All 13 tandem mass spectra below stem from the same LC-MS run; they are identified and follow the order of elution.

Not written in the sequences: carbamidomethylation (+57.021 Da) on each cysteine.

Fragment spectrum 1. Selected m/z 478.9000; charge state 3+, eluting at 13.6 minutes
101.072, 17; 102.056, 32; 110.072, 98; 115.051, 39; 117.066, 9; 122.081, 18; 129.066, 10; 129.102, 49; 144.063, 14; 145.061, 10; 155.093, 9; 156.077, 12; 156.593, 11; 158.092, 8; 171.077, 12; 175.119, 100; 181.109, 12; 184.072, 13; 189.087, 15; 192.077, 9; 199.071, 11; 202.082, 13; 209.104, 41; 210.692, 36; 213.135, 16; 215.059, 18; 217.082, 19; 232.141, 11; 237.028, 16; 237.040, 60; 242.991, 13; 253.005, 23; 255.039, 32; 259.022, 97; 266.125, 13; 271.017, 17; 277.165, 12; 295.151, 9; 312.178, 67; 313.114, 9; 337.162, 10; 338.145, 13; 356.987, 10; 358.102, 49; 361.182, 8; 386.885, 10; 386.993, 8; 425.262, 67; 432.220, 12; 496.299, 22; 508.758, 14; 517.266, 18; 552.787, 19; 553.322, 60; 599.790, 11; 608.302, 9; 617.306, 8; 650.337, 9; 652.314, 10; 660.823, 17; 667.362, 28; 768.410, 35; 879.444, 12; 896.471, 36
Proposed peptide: GGSEAHQTNGALHR
ID confidence: secure
Mass error: +1.5 ppm
Matched intensity: 64%
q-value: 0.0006
Residues the ladder does not order: none
Labelled peaks: [(101.072, "immonium Q"), (102.056, "immonium E"), (110.072, "immonium H"), (115.051, "b2"), (117.066, "int GS-28"), (129.066, "int GA"), (145.061, "int GS"), (156.593, "y2^2+"), (158.092, "y1-17"), (175.119, "y1"), (181.109, "int AH-28"), (184.072, "b3-18"), (189.087, "int SE-28"), (199.071, "int SE-18"), (202.082, "b3"), (209.104, "int AH"), (213.135, "y3^2+"), (217.082, "int SE"), (266.125, "int HQ"), (277.165, "y5^2+"), (295.151, "y2-17"), (312.178, "y2"), (313.114, "b4-18"), (337.162, "int AHQ"), (338.145, "int EAH"), (425.262, "y3"), (496.299, "y4"), (508.758, "y9-17^2+"), (517.266, "y9^2+"), (552.787, "y10^2+"), (553.322, "y5"), (608.302, "y11-18^2+"), (617.306, "y11^2+"), (650.337, "y6-17"), (652.314, "y12-17^2+"), (660.823, "y12^2+"), (667.362, "y6"), (768.410, "y7"), (879.444, "y8-17"), (896.471, "y8")]

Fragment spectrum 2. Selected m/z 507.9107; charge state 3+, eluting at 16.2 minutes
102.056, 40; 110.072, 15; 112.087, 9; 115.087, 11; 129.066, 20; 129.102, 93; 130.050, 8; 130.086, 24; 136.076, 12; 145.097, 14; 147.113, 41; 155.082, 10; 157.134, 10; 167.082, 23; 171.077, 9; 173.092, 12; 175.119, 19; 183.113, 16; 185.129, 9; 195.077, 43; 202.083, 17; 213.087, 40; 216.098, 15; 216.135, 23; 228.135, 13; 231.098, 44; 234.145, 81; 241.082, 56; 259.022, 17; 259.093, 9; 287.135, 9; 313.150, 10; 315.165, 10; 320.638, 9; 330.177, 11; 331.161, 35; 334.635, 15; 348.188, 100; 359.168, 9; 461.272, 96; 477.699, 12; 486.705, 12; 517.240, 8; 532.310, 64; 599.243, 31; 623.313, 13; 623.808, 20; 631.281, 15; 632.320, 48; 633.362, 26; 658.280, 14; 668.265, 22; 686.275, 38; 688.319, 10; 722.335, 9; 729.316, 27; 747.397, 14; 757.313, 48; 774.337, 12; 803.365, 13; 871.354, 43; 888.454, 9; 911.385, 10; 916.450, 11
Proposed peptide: EESDRSANTAINSK
ID confidence: secure
Mass error: +2.4 ppm
Matched intensity: 72%
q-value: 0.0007
Residues the ladder does not order: S3-A7
Labelled peaks: [(102.056, "a1"), (112.087, "immonium R-17"), (129.102, "y1-18"), (130.086, "y1-17"), (145.097, "int TA-28"), (147.113, "y1"), (155.082, "int TA-18"), (157.134, "int AI-28"), (173.092, "int TA"), (185.129, "int AI"), (202.083, "int NS"), (216.098, "int NT"), (216.135, "y2-18"), (228.135, "int IN"), (231.098, "a2"), (234.145, "y2"), (241.082, "b2-18"), (259.093, "b2"), (287.135, "int ANT"), (315.165, "int INS"), (330.177, "y3-18"), (331.161, "y3-17"), (348.188, "y3"), (359.168, "int SDR"), (461.272, "y4"), (486.705, "b9-18^2+"), (532.310, "y5"), (599.243, "b5-18"), (623.313, "y12-18^2+"), (623.808, "y12-17^2+"), (632.320, "y12^2+"), (633.362, "y6"), (686.275, "b6-18"), (747.397, "y7"), (757.313, "b7-18"), (871.354, "b8-18")]

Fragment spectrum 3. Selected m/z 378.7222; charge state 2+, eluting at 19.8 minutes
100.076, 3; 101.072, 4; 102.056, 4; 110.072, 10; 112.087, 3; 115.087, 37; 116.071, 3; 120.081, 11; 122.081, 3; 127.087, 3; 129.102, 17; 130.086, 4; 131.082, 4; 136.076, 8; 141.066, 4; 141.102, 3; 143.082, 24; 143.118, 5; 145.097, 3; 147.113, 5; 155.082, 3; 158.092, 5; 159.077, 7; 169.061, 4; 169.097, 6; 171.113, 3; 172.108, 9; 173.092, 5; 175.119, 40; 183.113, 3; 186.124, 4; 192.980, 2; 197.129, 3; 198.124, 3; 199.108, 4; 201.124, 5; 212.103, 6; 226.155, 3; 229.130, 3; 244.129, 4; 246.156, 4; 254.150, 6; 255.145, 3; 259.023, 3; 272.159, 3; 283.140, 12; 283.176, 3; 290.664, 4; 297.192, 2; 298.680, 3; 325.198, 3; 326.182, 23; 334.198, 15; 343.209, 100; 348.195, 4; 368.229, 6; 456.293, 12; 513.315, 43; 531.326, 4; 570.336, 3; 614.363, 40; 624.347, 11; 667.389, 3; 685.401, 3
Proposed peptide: AATGIPAR
ID confidence: secure
Mass error: +1.1 ppm
Matched intensity: 72%
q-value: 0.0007
Residues the ladder does not order: none
Labelled peaks: [(112.087, "immonium R-17"), (115.087, "a2"), (131.082, "int TG-28"), (141.066, "int TG-18"), (141.102, "int PA-28"), (143.082, "b2"), (143.118, "int GI-28"), (145.097, "int AT-28"), (155.082, "int AT-18"), (158.092, "y1-17"), (159.077, "int TG"), (169.097, "int PA"), (171.113, "int GI"), (173.092, "int AT"), (175.119, "y1"), (229.130, "y2-17"), (244.129, "b3"), (246.156, "y2"), (254.150, "int TGI-18"), (272.159, "int TGI"), (283.140, "b4-18"), (298.680, "y6-18^2+"), (325.198, "y3-18"), (326.182, "y3-17"), (334.198, "y7-18^2+"), (343.209, "y3"), (456.293, "y4"), (513.315, "y5"), (614.363, "y6"), (667.389, "y7-18"), (685.401, "y7")]

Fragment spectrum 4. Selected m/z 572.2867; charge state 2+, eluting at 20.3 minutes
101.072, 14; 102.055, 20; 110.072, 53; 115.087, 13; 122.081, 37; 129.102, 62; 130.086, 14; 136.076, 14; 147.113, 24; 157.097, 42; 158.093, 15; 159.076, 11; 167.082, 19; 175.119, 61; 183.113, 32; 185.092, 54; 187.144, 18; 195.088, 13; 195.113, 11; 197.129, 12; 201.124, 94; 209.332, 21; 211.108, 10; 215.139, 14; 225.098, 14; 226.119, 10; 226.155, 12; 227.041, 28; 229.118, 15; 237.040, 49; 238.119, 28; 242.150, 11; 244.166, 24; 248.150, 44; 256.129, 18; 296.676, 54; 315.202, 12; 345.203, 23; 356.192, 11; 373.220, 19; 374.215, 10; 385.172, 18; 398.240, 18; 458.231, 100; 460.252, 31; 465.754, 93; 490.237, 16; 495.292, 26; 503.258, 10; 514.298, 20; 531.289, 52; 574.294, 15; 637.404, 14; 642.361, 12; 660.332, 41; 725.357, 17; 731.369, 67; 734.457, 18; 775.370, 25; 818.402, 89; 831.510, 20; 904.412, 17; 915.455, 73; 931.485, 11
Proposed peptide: EVPSAEASPTR
ID confidence: secure
Mass error: +1.8 ppm
Matched intensity: 41%
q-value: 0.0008
Residues the ladder does not order: E1-V2, P9-T10
Labelled peaks: [(102.055, "a1"), (158.093, "y1-17"), (175.119, "y1"), (201.124, "a2"), (211.108, "b2-18"), (229.118, "b2"), (238.119, "int PSA-18"), (256.129, "int PSA"), (356.192, "y3-17"), (373.220, "y3"), (385.172, "int PSAE"), (458.231, "y9^2+"), (460.252, "y4"), (531.289, "y5"), (660.332, "y6"), (731.369, "y7"), (818.402, "y8"), (915.455, "y9")]

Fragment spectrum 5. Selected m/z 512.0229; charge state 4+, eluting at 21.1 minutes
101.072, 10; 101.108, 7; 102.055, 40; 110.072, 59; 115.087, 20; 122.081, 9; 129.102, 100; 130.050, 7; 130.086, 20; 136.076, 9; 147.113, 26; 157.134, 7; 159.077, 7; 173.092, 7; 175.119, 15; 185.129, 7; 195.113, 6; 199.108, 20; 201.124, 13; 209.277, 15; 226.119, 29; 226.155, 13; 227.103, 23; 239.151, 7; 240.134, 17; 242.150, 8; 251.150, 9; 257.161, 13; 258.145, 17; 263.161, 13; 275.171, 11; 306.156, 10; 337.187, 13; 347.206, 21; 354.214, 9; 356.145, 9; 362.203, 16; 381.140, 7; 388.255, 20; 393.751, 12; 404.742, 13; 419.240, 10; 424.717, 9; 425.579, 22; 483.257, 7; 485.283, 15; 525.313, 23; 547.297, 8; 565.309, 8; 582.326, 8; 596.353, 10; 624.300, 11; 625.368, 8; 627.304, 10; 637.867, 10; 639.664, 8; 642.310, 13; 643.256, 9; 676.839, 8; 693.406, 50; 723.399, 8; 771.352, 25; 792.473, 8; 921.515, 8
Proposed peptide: KPEEGTEPQKEVPAHLQK
ID confidence: secure
Mass error: +1.7 ppm
Matched intensity: 76%
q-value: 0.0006
From protein: Uncharacterized protein (BOX15_Mlig024642g4, A0A267DYZ2)
Position in protein: 41-58
Residues the ladder does not order: E3-T6, P8-K10
Labelled peaks: [(101.072, "immonium Q"), (101.108, "a1"), (102.055, "immonium E"), (110.072, "immonium H"), (129.102, "y1-18"), (130.086, "y1-17"), (147.113, "y1"), (159.077, "int GT"), (199.108, "int PE-28"), (226.119, "int PQ"), (226.155, "b2"), (227.103, "int PE"), (242.150, "int LQ"), (251.150, "int HL"), (257.161, "y2-18"), (258.145, "y2-17"), (263.161, "y4^2+"), (275.171, "y2"), (306.156, "int PAH"), (337.187, "b3-18"), (347.206, "y6^2+"), (354.214, "int PQK"), (356.145, "int PEE"), (388.255, "y3"), (419.240, "int PAHL"), (425.579, "y11^3+"), (483.257, "int EPQK"), (525.313, "y4"), (547.297, "int PAHLQ"), (582.326, "int PQKEV"), (596.353, "y5"), (624.300, "b6-18"), (627.304, "b11^2+"), (637.867, "y11^2+"), (639.664, "y17^3+"), (642.310, "b6"), (643.256, "int PEEGTE"), (676.839, "b12^2+"), (693.406, "y6"), (771.352, "b7"), (792.473, "y7"), (921.515, "y8")]

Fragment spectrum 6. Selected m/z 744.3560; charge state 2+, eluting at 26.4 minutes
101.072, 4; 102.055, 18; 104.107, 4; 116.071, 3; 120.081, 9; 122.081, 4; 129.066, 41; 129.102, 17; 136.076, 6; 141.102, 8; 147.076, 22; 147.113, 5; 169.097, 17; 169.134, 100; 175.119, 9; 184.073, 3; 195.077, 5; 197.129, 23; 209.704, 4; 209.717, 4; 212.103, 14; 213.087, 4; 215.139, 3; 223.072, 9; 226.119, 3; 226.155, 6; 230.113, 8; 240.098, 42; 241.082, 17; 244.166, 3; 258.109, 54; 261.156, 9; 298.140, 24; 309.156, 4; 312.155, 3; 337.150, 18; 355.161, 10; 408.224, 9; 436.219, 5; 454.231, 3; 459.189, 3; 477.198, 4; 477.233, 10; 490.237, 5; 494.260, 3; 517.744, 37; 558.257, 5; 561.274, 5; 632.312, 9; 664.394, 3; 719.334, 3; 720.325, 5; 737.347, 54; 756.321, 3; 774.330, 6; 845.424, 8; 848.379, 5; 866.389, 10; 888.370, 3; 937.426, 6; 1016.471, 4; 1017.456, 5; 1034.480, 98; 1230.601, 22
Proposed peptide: EQPVPAEPYSENK
ID confidence: secure
Mass error: +2.3 ppm
Matched intensity: 76%
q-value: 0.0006
Residues the ladder does not order: E1-Q2, P8-Y9, S10-E11
Labelled peaks: [(101.072, "immonium Q"), (102.055, "a1"), (129.102, "y1-18"), (136.076, "immonium Y"), (141.102, "int PA-28"), (147.113, "y1"), (169.097, "int PA"), (169.134, "int PV-28"), (197.129, "int PV"), (226.119, "int QP"), (230.113, "a2"), (240.098, "b2-18"), (241.082, "b2-17"), (258.109, "b2"), (261.156, "y2"), (298.140, "int PAE"), (337.150, "b3-18"), (355.161, "b3"), (436.219, "b4-18"), (454.231, "b4"), (477.198, "int EPYS"), (477.233, "y4"), (494.260, "int PVPAE"), (517.744, "y9^2+"), (558.257, "int PAEPY"), (719.334, "y6-18"), (720.325, "y6-17"), (737.347, "y6"), (848.379, "y7-18"), (866.389, "y7"), (937.426, "y8"), (1016.471, "y9-18"), (1017.456, "y9-17"), (1034.480, "y9"), (1230.601, "y11")]
Probable co-eluting peptide: QTMPERPATAAASAGGVAAGSGGGR [z=3] - y1 175.119, y6 490.237, y7 561.274, y8 632.312, y11 845.424

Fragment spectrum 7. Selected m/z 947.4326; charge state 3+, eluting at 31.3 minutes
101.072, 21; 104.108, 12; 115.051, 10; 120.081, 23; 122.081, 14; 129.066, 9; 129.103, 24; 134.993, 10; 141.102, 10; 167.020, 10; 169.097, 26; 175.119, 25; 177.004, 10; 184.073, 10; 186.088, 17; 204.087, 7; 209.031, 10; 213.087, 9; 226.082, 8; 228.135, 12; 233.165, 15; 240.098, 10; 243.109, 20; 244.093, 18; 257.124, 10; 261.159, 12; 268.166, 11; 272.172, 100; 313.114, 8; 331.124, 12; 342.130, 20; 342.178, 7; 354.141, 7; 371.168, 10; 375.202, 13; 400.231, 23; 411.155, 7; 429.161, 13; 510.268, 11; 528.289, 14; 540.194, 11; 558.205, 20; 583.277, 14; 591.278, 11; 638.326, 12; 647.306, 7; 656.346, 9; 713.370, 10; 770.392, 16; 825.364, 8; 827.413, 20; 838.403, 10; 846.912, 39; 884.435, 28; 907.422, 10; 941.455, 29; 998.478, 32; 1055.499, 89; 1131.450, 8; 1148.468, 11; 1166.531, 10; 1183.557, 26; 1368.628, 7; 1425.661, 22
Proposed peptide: FLNESPDESEPAVGGQQGGGGGGGQQQPR
ID confidence: secure
Mass error: +0.1 ppm
Matched intensity: 81%
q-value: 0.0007
Residues the ladder does not order: F1-L2, E4-S5, P6-E10, P11-V13, G15-Q16
Labelled peaks: [(101.072, "immonium Q"), (115.051, "int GG"), (120.081, "immonium F"), (141.102, "int PA-28"), (169.097, "int PA"), (175.119, "y1"), (186.088, "int GQ"), (213.087, "int PD"), (226.082, "int NE-18"), (228.135, "int LN"), (233.165, "a2"), (243.109, "int GGQ"), (244.093, "int NE"), (257.124, "int QQ"), (261.159, "b2"), (268.166, "int PAV"), (272.172, "y2"), (313.114, "int NES-18"), (331.124, "int NES"), (342.130, "int PDE"), (342.178, "int VGGQ"), (371.168, "int GGQQ"), (375.202, "b3"), (400.231, "y3"), (429.161, "int ESPD"), (510.268, "int PAVGGQ"), (528.289, "y4"), (558.205, "int PDESE"), (591.278, "b5"), (656.346, "y5"), (713.370, "y6"), (770.392, "y7"), (827.413, "y8"), (838.403, "y19-17^2+"), (846.912, "y19^2+"), (884.435, "y9"), (941.455, "y10"), (998.478, "y11"), (1055.499, "y12"), (1131.450, "b10-17"), (1148.468, "b10"), (1166.531, "y13-17"), (1183.557, "y13"), (1368.628, "y15"), (1425.661, "y16")]

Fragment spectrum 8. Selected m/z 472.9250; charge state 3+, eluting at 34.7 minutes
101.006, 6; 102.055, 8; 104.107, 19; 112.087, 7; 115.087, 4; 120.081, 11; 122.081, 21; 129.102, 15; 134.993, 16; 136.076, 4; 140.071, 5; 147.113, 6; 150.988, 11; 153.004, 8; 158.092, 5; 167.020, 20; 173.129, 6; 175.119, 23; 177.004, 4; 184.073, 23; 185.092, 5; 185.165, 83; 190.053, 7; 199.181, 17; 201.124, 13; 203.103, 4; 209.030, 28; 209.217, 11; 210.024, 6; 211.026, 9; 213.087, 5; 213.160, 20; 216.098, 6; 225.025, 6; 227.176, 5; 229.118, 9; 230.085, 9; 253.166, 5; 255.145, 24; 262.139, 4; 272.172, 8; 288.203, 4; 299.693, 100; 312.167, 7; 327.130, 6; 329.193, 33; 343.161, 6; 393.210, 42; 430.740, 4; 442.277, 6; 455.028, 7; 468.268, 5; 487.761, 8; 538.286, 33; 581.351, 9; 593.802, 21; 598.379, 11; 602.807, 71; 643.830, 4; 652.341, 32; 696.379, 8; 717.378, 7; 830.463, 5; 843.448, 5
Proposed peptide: IVETNFDLRPGR
ID confidence: secure
Mass error: +0.7 ppm
Matched intensity: 57%
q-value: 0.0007
Residues the ladder does not order: F6-D7, L8-R9, P10-G11
Labelled peaks: [(102.055, "immonium E"), (112.087, "immonium R-17"), (120.081, "immonium F"), (158.092, "y1-17"), (175.119, "y1"), (185.165, "a2"), (201.124, "int VE-28"), (213.160, "b2"), (216.098, "int TN"), (229.118, "int VE"), (299.693, "y5^2+"), (312.167, "y3-17"), (329.193, "y3"), (430.740, "y7^2+"), (468.268, "y4-17"), (487.761, "y8^2+"), (538.286, "y9^2+"), (581.351, "y5-17"), (593.802, "y10-18^2+"), (598.379, "y5"), (602.807, "y10^2+"), (643.830, "y11-17^2+"), (652.341, "y11^2+"), (696.379, "y6-17"), (843.448, "y7-17")]

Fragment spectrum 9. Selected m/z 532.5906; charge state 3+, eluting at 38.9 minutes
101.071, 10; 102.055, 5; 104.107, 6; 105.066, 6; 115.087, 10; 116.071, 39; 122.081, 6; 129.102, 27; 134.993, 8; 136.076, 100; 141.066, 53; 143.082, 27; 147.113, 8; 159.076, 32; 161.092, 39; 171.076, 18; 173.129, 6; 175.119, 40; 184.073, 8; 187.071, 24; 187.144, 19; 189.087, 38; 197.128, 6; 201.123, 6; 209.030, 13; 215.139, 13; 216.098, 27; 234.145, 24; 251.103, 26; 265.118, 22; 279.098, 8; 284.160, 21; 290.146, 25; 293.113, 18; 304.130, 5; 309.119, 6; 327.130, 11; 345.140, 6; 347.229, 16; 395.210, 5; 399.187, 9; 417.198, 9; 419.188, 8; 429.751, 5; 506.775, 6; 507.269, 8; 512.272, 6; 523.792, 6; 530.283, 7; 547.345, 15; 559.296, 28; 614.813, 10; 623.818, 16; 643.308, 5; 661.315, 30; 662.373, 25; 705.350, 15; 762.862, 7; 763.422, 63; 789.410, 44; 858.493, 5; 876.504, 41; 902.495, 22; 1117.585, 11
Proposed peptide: ADYESQIKELEDR
ID confidence: secure
Mass error: +1.6 ppm
Matched intensity: 39%
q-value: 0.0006
Residues the ladder does not order: S5-Q6, E9-L10
Labelled peaks: [(101.071, "immonium Q"), (102.055, "immonium E"), (136.076, "immonium Y"), (159.076, "a2"), (175.119, "y1"), (187.071, "b2"), (290.146, "y2"), (327.130, "int ESQ-18"), (345.140, "int ESQ"), (395.210, "y6^2+"), (419.188, "y3"), (506.775, "y8-18^2+"), (507.269, "y8-17^2+"), (559.296, "y9^2+"), (614.813, "y10-18^2+"), (623.818, "y10^2+"), (643.308, "y5-18"), (661.315, "y5"), (705.350, "y11^2+"), (762.862, "y12^2+"), (789.410, "y6"), (902.495, "y7"), (1117.585, "y9")]
Probable co-eluting peptide: STLTDSLLSK [z=2] - y1 147.113, b2 189.087, y2 234.145, y3 347.229, y5 547.345, y6 662.373, y7 763.422, y8 876.504

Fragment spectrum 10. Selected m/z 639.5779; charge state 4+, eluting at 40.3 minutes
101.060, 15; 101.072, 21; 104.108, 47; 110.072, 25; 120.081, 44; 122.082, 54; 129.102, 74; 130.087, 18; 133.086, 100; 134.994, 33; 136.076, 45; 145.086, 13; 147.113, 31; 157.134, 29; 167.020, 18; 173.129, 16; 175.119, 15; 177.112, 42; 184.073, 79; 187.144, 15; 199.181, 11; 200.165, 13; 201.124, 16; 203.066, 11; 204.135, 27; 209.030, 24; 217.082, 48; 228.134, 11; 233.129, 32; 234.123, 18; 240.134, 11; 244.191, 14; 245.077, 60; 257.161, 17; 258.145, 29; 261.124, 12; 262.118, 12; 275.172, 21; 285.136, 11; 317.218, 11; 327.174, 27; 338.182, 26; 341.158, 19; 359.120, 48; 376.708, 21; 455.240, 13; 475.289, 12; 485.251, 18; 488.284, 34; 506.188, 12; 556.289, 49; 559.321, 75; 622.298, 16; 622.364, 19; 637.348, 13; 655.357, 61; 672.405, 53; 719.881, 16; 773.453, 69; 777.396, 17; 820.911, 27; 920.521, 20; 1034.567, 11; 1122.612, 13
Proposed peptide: TVHFAVPYSDSTQGSEKVFTVQK
ID confidence: secure
Mass error: +4.7 ppm
Matched intensity: 36%
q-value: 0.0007
Residues the ladder does not order: T1-V2, S11-Q13, G14-F19, T20-V21
Labelled peaks: [(101.072, "immonium Q"), (110.072, "immonium H"), (120.081, "immonium F"), (129.102, "y1-18"), (130.087, "y1-17"), (136.076, "immonium Y"), (147.113, "y1"), (173.129, "a2"), (201.124, "b2"), (234.123, "b4-18^2+"), (257.161, "y2-18"), (258.145, "y2-17"), (275.172, "y2"), (338.182, "b3"), (376.708, "b7^2+"), (455.240, "int VHFA"), (475.289, "y4"), (485.251, "b4"), (556.289, "b5"), (637.348, "b6-18"), (655.357, "b6"), (719.881, "y13^2+"), (777.396, "y14^2+"), (820.911, "y15^2+"), (1122.612, "y10")]
Probable co-eluting peptide: DENFTIAGNLGK [z=2] - y2 204.135, b2 245.077, y3 317.218, b3 359.120, y5 488.284, b4 506.188, y6 559.321, y7 672.405, y8 773.453, y9 920.521, y10 1034.567

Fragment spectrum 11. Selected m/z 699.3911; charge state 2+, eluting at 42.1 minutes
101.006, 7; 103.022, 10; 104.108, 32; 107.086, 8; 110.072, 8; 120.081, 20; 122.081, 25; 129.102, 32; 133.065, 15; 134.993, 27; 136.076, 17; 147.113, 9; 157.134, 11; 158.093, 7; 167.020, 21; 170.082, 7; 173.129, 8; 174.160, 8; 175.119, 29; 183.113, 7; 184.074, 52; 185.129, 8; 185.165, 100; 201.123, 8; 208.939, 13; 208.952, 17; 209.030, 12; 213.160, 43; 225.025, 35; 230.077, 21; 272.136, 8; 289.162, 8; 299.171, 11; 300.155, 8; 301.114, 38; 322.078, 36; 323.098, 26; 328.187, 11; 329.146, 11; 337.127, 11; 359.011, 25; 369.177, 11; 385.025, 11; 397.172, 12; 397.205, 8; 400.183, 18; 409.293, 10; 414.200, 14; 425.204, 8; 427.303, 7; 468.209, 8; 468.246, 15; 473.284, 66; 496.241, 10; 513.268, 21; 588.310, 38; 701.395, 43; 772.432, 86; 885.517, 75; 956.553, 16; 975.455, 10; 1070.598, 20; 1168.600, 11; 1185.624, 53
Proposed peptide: IVDNALAIDAINR
ID confidence: secure
Mass error: +0.2 ppm
Matched intensity: 57%
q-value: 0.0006
Residues the ladder does not order: I1-V2, A10-I11
Labelled peaks: [(157.134, "int AL-28"), (158.093, "y1-17"), (175.119, "y1"), (185.129, "int AL"), (185.165, "a2"), (213.160, "b2"), (230.077, "int DN"), (272.136, "y2-17"), (289.162, "y2"), (299.171, "int NAL"), (300.155, "int AID"), (301.114, "int DNA"), (328.187, "b3"), (329.146, "int VDN"), (400.183, "int VDNA"), (414.200, "int DNAL"), (425.204, "b4-17"), (473.284, "y4"), (496.241, "b5-17"), (513.268, "b5"), (588.310, "y5"), (701.395, "y6"), (772.432, "y7"), (885.517, "y8"), (956.553, "y9"), (1070.598, "y10"), (1168.600, "y11-17"), (1185.624, "y11")]

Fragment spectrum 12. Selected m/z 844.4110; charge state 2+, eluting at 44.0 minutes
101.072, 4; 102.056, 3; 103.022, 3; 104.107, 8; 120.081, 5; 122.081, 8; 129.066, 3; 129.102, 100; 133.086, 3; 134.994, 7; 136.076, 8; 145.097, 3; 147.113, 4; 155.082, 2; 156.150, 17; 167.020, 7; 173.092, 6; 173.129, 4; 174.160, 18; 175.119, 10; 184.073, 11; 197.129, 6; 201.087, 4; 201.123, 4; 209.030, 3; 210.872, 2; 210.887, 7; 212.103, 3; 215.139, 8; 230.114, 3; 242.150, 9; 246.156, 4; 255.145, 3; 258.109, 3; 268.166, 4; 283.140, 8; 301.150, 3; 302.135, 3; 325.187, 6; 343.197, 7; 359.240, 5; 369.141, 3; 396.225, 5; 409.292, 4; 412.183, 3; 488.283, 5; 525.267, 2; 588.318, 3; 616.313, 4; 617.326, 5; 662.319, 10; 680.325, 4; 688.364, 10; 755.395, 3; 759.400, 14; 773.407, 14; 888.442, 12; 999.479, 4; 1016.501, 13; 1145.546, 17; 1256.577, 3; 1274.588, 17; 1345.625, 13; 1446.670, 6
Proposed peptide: GALTAEEQEAAEELAR
ID confidence: secure
Mass error: +0.8 ppm
Matched intensity: 36%
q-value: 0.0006
Residues the ladder does not order: G1-A2
Labelled peaks: [(101.072, "a2"), (102.056, "immonium E"), (129.066, "b2"), (175.119, "y1"), (242.150, "b3"), (246.156, "y2"), (302.135, "int TAE"), (325.187, "b4-18"), (343.197, "b4"), (359.240, "y3"), (396.225, "b5-18"), (488.283, "y4"), (525.267, "b6-18"), (617.326, "y5"), (688.364, "y6"), (759.400, "y7"), (888.442, "y8"), (999.479, "y9-17"), (1016.501, "y9"), (1145.546, "y10"), (1256.577, "y11-18"), (1274.588, "y11"), (1345.625, "y12"), (1446.670, "y13")]

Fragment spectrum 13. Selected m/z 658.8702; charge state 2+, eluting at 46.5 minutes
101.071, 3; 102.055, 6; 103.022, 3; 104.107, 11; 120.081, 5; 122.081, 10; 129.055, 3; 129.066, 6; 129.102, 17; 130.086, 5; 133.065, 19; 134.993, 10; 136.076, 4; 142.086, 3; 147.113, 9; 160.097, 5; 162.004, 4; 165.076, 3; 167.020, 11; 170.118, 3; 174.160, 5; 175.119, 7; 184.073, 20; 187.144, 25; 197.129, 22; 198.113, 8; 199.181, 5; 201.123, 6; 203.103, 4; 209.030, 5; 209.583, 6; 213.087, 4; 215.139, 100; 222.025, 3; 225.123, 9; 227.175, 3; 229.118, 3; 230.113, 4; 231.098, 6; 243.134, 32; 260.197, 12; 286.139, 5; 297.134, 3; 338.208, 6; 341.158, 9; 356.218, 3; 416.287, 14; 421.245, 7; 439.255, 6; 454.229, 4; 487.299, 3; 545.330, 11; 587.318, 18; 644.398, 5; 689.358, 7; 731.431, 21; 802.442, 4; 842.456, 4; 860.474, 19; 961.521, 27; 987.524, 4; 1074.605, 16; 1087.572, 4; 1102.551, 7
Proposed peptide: EILTESVEGVLK
ID confidence: secure
Mass error: +1.8 ppm
Matched intensity: 56%
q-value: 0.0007
Residues the ladder does not order: E1-I2, G9-V10
Labelled peaks: [(102.055, "a1"), (129.102, "y1-18"), (130.086, "y1-17"), (147.113, "y1"), (199.181, "int IL-28"), (201.123, "int VE-28"), (203.103, "int TE-28"), (213.087, "int TE-18"), (215.139, "a2"), (225.123, "b2-18"), (227.175, "int IL"), (229.118, "int VE"), (231.098, "int TE"), (243.134, "b2"), (260.197, "y2"), (286.139, "int VEG"), (338.208, "b3-18"), (356.218, "b3"), (416.287, "y4"), (439.255, "b4-18"), (545.330, "y5"), (644.398, "y6"), (731.431, "y7"), (842.456, "y8-18"), (860.474, "y8"), (961.521, "y9"), (1074.605, "y10")]

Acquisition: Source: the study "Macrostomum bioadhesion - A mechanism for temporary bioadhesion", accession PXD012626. The sample under study is from Macrostomum lignano. Sample details: strain: DV1. Digestion of the proteins employed trypsin. Fragmentation was carried out by HCD, with Q Exactive as the instrument.